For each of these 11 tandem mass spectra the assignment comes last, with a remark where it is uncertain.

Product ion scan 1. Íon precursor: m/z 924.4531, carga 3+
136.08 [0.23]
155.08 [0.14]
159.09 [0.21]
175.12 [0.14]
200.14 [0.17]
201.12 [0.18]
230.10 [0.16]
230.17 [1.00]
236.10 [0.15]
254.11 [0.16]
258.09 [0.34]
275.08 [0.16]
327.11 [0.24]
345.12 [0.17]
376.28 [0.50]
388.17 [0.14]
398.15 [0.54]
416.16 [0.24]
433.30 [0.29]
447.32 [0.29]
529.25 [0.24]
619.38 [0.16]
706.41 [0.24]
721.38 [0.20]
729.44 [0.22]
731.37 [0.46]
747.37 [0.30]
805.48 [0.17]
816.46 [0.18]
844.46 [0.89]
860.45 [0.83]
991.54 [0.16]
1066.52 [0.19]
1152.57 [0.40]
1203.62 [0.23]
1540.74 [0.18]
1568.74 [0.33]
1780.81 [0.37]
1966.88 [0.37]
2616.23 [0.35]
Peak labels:
159.09,imm. W
230.17,whole tag
376.28,y1
433.30,y2
619.38,y3
706.41,y4
805.48,y5
991.54,y7
1152.57,b9
1203.62,y9
1540.74,a12
1568.74,b12
1780.81,b14
1966.88,b16
Rank 1: (tmt)-FGFGGGREDTWEPDADVSWGK(tmt)
Probability correct: 90%
Cleavage: one end was not made by the enzyme

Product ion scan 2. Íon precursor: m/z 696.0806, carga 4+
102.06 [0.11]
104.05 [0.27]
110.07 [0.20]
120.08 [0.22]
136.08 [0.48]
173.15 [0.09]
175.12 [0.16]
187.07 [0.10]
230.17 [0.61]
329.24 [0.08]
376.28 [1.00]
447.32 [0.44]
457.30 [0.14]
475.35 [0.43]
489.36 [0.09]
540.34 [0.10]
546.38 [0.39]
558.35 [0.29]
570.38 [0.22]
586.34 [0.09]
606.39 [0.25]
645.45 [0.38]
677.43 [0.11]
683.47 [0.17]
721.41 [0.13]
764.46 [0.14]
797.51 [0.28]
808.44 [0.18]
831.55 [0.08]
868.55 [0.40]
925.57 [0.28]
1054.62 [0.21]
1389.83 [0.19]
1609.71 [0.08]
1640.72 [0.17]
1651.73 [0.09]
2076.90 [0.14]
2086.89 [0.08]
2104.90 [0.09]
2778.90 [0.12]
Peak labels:
104.05,imm. M
136.08,imm. Y
230.17,whole tag
329.24,b1
376.28,y1
457.30,b2
475.35,y2
540.34,b3-H2O
558.35,b3
606.39,y3
677.43,y4
721.41,b4
764.46,y5
808.44,b5
2076.90,a17
2086.89,b17-H2O
2104.90,b17
Rank 1: (tmt)-VQTYSPYAYDGATAMMSAMVK(tmt) with a calcium ion in place of two protons (+37.947 Da); the site is not settled
Probability correct: 90%

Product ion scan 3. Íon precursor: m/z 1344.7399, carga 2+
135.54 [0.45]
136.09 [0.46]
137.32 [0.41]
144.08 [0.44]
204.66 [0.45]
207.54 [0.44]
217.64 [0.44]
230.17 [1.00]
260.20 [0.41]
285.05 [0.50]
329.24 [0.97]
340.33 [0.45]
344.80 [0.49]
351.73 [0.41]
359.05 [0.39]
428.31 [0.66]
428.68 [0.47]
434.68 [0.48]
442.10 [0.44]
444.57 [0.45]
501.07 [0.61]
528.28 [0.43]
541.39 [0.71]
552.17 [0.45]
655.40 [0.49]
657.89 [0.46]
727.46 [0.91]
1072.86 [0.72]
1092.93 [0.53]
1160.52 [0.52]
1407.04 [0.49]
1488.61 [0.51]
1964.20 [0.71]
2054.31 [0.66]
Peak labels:
230.17,whole tag
329.24,b1
428.31,b2
541.39,b3
727.46,b5
Rank 1: (tmt)-VVIADLNESTGQALAAELGGQFVR at M+1
Probability correct: 35%
Close rivals: (tmt)-VVIADLNESAGQALATELGGQFVR at M+1 [25%]
Different peptides fit this precursor.

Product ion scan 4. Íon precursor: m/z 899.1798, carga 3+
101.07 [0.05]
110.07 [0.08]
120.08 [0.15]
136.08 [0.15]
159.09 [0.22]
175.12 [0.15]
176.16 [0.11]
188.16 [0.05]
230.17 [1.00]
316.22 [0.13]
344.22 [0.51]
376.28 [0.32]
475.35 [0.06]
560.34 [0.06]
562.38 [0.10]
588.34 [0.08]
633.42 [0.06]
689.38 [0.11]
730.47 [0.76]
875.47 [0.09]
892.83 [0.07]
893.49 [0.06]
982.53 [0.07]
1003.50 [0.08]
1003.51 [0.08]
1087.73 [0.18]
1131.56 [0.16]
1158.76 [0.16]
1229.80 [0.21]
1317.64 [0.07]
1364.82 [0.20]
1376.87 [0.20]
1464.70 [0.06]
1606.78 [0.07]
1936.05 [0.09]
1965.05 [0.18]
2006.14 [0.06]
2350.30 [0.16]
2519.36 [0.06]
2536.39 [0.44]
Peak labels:
101.07,imm. Q
120.08,imm. F
159.09,imm. W
230.17,whole tag
316.22,a1
344.22,b1
376.28,y1
475.35,y2
560.34,a3
562.38,y3
588.34,b3
633.42,y4
689.38,b4
730.47,y5
892.83,prec-NH3+++
982.53,b13++
1003.50,b7
1087.73,y6
1131.56,b8
1158.76,y7
1229.80,y8
1317.64,b9
1376.87,y9
1464.70,b10
1606.78,b12
2350.30,y17
Rank 1: (tmt)-NPFTGQEQWFAAK(tmt)PASVK(tmt) at M+2
Probability correct: 90%

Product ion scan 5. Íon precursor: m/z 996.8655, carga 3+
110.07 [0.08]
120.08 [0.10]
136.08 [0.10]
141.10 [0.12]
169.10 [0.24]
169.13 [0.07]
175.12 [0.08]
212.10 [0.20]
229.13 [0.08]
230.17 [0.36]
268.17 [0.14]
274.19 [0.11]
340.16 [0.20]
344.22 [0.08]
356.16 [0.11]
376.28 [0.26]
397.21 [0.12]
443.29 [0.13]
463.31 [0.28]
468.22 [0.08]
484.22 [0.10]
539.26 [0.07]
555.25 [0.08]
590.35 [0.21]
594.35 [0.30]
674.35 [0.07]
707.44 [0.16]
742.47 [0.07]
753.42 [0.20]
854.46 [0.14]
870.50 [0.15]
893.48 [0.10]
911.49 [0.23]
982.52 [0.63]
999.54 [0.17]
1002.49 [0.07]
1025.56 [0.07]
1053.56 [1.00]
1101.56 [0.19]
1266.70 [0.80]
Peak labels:
120.08,imm. F
136.08,imm. Y
141.10,internal-PA-CO
169.10,internal-PA
230.17,whole tag
268.17,internal-PAV
344.22,b1
356.16,internal-P(ox)NQ
376.28,y1
397.21,internal-PAVE
443.29,b2
463.31,y2
484.22,internal-P(ox)NQQ
555.25,internal-P(ox)NQQA
590.35,b3
594.35,y3
707.44,y4
753.42,b4
854.46,b5
870.50,y5
893.48,b6-H2O
911.49,b6
982.52,b7
999.54,y6
1025.56,a8
1053.56,b8
1266.70,y9
Rank 1: (tmt)-NVFYTGAAP(ox)NQQAIPAVEYLMSK(tmt) at M+2
Probability correct: 98%

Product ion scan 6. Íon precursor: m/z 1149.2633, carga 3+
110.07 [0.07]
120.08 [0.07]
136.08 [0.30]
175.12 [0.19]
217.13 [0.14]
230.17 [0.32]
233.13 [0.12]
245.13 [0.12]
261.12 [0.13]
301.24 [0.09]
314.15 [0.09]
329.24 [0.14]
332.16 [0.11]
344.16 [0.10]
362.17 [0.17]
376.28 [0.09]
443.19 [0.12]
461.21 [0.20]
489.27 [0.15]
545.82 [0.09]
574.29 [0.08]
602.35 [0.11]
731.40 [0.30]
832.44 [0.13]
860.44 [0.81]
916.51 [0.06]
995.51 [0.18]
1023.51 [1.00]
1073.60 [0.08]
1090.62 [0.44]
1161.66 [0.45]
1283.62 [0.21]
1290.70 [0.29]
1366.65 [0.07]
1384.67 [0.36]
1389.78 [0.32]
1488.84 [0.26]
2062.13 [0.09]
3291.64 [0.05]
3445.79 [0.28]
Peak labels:
120.08,imm. F
136.08,imm. Y
175.12,y1
217.13,internal-PF-CO
230.17,whole tag
233.13,internal-YP-CO
245.13,internal-PF
261.12,internal-YP
301.24,a1
314.15,internal-PFS-H2O
329.24,b1
332.16,internal-PFS
344.16,internal-PYT-H2O
362.17,internal-PYT
461.21,internal-PFSE
489.27,b2
545.82,y7++
574.29,internal-PFSEI
602.35,b3
731.40,b4
832.44,a5
860.44,b5
916.51,internal-PQAFK(tmt)D
995.51,a6
1023.51,b6
1073.60,y7-NH3
1090.62,y7
1161.66,y8
1283.62,b8
1290.70,y9
1366.65,b9-H2O
1384.67,b9
1389.78,y10
1488.84,y11
2062.13,y16
3445.79,prec
Rank 1: (tmt)-VC(cam)LEEYPYTPFSEIVVEAPQAFK(tmt)DR
Probability correct: 99%
Cleavage: one end was not made by the enzyme

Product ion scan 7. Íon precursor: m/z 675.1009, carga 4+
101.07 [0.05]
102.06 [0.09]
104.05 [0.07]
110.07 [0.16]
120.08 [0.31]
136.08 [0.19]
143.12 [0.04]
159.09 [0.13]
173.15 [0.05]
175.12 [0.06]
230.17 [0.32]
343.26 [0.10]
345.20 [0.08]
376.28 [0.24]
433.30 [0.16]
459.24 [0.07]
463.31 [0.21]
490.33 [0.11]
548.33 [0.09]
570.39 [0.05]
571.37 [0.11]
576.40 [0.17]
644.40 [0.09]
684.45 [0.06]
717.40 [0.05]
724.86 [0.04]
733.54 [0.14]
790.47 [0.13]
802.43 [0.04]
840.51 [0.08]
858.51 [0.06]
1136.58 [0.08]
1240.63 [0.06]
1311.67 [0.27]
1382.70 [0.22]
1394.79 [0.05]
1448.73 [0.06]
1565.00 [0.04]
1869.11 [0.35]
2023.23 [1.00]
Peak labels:
102.06,imm. E
110.07,imm. H
120.08,imm. F
230.17,whole tag
343.26,b1
376.28,y1
433.30,y2
490.33,b2
548.33,y3
644.40,b4
724.86,y11++
1136.58,b8
1311.67,y10
1448.73,y11
Rank 1: (tmt)-LFPGFETDIHGLVEDEVDGK(tmt) + a sodium ion in place of a proton (+21.982 Da) (site open)
Probability correct: 40%

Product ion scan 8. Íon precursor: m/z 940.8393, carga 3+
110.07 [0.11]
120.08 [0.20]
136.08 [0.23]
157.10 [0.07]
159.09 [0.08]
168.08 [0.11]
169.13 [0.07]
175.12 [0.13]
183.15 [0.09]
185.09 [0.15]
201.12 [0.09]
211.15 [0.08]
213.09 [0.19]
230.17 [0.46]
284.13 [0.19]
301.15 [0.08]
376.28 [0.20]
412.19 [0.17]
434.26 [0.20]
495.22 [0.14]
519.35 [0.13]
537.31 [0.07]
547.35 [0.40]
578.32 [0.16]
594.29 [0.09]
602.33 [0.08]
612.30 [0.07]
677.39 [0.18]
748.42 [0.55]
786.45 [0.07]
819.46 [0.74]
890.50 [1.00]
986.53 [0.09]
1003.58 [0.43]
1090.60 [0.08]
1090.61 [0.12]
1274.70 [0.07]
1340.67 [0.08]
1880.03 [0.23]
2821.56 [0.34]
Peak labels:
136.08,imm. Y
183.15,internal-PI-CO
185.09,internal-PD-CO
201.12,internal-LS
211.15,internal-PI
213.09,internal-PD
230.17,whole tag
284.13,internal-PDA
301.15,internal-AQT
412.19,internal-PDAQ
578.32,b3
612.30,internal-PDAQTV
677.39,b4
748.42,b5
819.46,b6
890.50,b7
1003.58,b8
1090.61,b9
1274.70,b11-H2O
Rank 1: (tmt)-YANVAAALSTTGYGAVAPIPDAQTVLG
Probability correct: 90%
Cleavage: one end was not made by the enzyme

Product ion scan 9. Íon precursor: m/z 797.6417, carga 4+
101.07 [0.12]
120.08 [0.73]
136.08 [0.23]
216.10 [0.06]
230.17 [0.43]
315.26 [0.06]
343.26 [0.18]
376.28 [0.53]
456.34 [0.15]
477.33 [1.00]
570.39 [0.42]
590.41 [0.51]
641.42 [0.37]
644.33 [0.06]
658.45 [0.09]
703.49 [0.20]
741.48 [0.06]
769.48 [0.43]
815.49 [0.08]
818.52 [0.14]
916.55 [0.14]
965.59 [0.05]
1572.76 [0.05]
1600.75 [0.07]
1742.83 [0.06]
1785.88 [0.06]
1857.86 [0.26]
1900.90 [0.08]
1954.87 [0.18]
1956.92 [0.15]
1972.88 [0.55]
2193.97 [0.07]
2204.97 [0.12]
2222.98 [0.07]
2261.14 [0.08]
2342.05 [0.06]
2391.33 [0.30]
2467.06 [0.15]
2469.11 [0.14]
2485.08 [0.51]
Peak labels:
101.07,imm. Q
120.08,imm. F
136.08,imm. Y
216.10,internal-SQ
230.17,whole tag
315.26,a1
343.26,b1
376.28,y1
456.34,b2
477.33,y2
570.39,b3
590.41,y3
641.42,b4
703.49,y4
741.48,a5
769.48,b5
818.52,y5
916.55,b6
965.59,y6
1572.76,a12
1600.75,b12
1742.83,b14
1857.86,b15
1954.87,b16-H2O
1972.88,b16
2204.97,b18-H2O
2222.98,b18
2467.06,b20-H2O
2485.08,b20
Rank 1: (tmt)-LINAQFSQSQESAADDYSFDLLTK(tmt) with a calcium ion in place of two protons (+37.947 Da) (unlocalised)
Probability correct: 90%

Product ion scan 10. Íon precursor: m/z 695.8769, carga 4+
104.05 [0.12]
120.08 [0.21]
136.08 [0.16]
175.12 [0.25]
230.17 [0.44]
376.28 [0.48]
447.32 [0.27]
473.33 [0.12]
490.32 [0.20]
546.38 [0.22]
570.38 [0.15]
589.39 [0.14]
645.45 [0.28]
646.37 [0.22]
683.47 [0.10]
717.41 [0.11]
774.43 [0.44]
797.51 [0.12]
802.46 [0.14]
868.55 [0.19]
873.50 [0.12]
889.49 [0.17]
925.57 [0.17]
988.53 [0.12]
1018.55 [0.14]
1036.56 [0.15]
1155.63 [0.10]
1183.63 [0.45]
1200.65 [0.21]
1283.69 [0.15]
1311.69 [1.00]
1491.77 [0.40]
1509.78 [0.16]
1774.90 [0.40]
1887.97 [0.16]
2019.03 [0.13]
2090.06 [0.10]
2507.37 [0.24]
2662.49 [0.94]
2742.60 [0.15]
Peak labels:
104.05,imm. M
120.08,imm. F
175.12,y1
230.17,whole tag
646.37,y6
717.41,y7
774.43,y8
802.46,b5
873.50,y9
889.49,b6
988.53,y10
1018.55,b7-H2O
1036.56,b7
1155.63,y12-NH3
1183.63,b8
1283.69,a9
1311.69,b9
1491.77,b11-H2O
1509.78,b11
Rank 1: (tmt)-HALGH(cam)SFFQPTVLADVGAGMLVAR
Probability correct: 40%
Close rivals: (tmt)-H(cam)ALGHSFFQPTVLADVGAGMLVAR [30%]
Localization is not certain.

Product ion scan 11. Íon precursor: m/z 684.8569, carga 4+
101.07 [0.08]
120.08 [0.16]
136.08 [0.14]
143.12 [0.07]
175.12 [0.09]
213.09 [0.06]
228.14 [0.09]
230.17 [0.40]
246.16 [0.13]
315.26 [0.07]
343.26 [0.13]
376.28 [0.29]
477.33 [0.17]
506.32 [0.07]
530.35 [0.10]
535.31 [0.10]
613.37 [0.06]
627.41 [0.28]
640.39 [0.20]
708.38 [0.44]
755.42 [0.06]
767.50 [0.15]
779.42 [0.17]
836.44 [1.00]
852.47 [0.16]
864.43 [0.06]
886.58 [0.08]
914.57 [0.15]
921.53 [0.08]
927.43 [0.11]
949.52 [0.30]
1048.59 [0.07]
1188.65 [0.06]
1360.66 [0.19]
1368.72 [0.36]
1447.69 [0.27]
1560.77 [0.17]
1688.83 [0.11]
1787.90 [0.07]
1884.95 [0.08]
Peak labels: none
Rank 1: unidentified

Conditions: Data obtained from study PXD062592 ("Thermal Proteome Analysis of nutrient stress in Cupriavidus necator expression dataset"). Sample from Cupriavidus necator H16. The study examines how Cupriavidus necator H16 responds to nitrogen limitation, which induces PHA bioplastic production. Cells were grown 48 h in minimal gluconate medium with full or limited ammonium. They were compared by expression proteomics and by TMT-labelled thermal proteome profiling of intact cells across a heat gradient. Proteins were proteolysed with trypsin. The mass spectrometer used for acquisition was Q Exactive. The peak lists were processed by MaxQuant, which moves fragments of known charge to their 1+ m/z.